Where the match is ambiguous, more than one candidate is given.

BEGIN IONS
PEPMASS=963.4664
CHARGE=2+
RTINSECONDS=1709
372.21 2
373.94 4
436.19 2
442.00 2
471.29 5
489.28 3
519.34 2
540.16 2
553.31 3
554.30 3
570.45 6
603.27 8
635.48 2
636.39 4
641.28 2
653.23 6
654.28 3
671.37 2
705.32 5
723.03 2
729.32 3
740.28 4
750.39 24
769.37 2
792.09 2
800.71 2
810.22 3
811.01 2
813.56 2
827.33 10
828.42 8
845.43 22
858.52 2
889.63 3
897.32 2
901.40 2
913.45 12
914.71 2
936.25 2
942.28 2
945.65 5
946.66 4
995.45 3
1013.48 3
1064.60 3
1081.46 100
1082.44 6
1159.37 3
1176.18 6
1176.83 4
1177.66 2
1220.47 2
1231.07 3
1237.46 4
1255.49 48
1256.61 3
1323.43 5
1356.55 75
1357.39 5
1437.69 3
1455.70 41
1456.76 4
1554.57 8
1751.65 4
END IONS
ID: VSNAVVTC[Propionamide]PAYFNDAQR, probability 0.90
From protein: Heat shock 70 kDa protein, mitochondrial, putative (Tb06.4F7.750, Q585X3) | Protein positions: 160-176 | Species: Trypanosoma brucei | Observed mass: 1924.918 Da
Annotated peaks:
y9: 1081.46
y11: 1356.55
y10: 1255.49
y12: 1455.70
y6: 750.39
b8: 845.43
y7: 913.45
b8-H2O: 827.33
y13: 1554.57
y5: 603.27
b6: 570.45
y9 M+1: 1082.44
y11 M+1: 1357.39
b5: 471.29
y12 M+1: 1456.76
y10-H2O: 1237.46
b10: 1013.48
y4: 489.28
b6-NH3: 553.31
b10-H2O: 995.45
y10 M+1: 1256.61
y14 2+: 813.56
b4: 372.21
b7: 671.37

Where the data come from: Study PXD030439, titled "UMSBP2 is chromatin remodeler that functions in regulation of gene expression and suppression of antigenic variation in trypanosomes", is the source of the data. The sample was prepared from Trypanosoma brucei. Experimental condition: material: cell lysate; treatment: affinity pull-down with TbUMSBP2 bait; extract: high-salt eluate, SDS-PAGE gel band, tryptic digest. For digestion, trypsin was used. Instrument and fragmentation method: LTQ Orbitrap, CID. Fragment m/z values are accurate only to about 0.5.